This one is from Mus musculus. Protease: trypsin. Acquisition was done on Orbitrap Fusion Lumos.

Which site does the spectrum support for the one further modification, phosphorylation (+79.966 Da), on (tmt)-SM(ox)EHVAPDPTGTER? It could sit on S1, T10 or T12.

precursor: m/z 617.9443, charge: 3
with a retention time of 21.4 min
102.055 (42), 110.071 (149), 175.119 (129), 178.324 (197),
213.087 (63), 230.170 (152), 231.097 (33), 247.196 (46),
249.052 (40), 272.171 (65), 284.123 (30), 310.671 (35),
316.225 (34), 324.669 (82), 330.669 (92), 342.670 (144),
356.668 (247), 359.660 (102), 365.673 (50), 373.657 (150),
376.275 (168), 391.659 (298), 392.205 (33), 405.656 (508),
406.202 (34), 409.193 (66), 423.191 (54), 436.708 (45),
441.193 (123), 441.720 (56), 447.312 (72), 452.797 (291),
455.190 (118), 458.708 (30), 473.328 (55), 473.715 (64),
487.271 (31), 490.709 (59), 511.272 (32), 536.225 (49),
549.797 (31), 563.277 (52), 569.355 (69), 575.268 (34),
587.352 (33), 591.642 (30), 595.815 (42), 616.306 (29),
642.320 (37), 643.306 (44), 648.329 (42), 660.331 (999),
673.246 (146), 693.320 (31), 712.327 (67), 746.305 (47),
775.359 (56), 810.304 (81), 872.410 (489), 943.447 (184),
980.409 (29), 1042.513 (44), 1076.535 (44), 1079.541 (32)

Putting the modification on S1 matches b4^2+ at 405.656, y6 at 660.331 and y8 at 872.410; putting it on T10 does not. When tested against b4^2+ at 405.656, y6 at 660.331 and y8 at 872.410, the placement at S1 holds and the placement at T12 does not. Site = S1; peptide = (tmt)-S(ph)M(ox)EHVAPDPTGTER.

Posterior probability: 99%
Peak labels: 102.06 (E immonium); 110.07 (H immonium); 175.12 (y1); 213.09 (int. PD); 230.17 (tag ion); 231.10 (int. TE); 284.12 (int. APD); 330.67 (y6^2+); 356.67 (b4-98^2+); 405.66 (b4^2+); 406.20 (b5-98^2+); 436.71 (y8^2+); 441.72 (b6-98^2+); 455.19 (b5^2+); 490.71 (b6^2+); 563.28 (y5); 575.27 (b3-98); 642.32 (y6-18); 643.31 (y6-17); 660.33 (y6); 673.25 (b3); 712.33 (b4-98); 746.31 (b4-64); 775.36 (y7); 810.30 (b4); 872.41 (y8); 943.45 (y9); 980.41 (b6); 1042.51 (y10)